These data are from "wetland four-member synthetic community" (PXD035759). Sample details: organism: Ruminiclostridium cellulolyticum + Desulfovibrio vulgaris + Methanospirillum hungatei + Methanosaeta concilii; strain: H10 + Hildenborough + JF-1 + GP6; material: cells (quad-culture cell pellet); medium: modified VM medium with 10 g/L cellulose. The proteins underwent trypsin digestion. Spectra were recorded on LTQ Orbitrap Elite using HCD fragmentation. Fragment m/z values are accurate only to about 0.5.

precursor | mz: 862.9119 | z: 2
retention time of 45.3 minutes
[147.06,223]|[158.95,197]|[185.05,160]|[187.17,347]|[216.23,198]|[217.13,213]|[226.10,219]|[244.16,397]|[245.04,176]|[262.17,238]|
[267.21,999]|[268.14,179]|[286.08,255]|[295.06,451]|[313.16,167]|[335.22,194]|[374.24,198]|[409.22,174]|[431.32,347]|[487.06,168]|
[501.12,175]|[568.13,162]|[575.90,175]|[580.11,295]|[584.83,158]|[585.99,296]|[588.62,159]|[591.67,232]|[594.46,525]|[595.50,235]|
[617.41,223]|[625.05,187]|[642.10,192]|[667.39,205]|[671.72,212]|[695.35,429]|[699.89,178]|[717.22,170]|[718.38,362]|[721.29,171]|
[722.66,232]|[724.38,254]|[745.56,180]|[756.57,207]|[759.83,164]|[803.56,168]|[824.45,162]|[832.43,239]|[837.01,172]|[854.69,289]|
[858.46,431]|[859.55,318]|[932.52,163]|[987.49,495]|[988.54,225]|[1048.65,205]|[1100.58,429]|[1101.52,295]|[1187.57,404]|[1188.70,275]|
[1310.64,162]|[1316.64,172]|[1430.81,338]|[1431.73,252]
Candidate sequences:
1. FFNESLEYTYGNLK: very high
Modified residues: none
Formula: C81H113N17O25
Error: -0.1 ppm
Matched intensity: 41%
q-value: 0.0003
Organism: Ruminiclostridium cellulolyticum
Fragment ions:
[147.06,223] [y1]|[158.95,197] [?]|[185.05,160] [?]|[187.17,347] [?]|[216.23,198] [?]|[217.13,213] [?]|[226.10,219] [?]|[244.16,397] [?]|[245.04,176] [?]|[262.17,238] [?]|
[267.21,999] [a2]|[268.14,179] [?]|[286.08,255] [?]|[295.06,451] [b2]|[313.16,167] [?]|[335.22,194] [?]|[374.24,198] [y3]|[409.22,174] [b3]|[431.32,347] [y4]|[487.06,168] [?]|
[501.12,175] [?]|[568.13,162] [?]|[575.90,175] [?]|[580.11,295] [?]|[584.83,158] [?]|[585.99,296] [?]|[588.62,159] [?]|[591.67,232] [?]|[594.46,525] [y5 or y10++]|[595.50,235] [?]|
[617.41,223] [?]|[625.05,187] [?]|[642.10,192] [?]|[667.39,205] [?]|[671.72,212] [?]|[695.35,429] [y6]|[699.89,178] [?]|[717.22,170] [?]|[718.38,362] [?]|[721.29,171] [b6-NH3]|
[722.66,232] [?]|[724.38,254] [?]|[745.56,180] [?]|[756.57,207] [?]|[759.83,164] [?]|[803.56,168] [?]|[824.45,162] [?]|[832.43,239] [?]|[837.01,172] [?]|[854.69,289] [?]|
[858.46,431] [y7]|[859.55,318] [?]|[932.52,163] [?]|[987.49,495] [y8]|[988.54,225] [y8 isotope]|[1048.65,205] [?]|[1100.58,429] [y9]|[1101.52,295] [y9 isotope]|[1187.57,404] [y10]|[1188.70,275] [y10 isotope]|
[1310.64,162] [?]|[1316.64,172] [y11]|[1430.81,338] [y12]|[1431.73,252] [y12 isotope]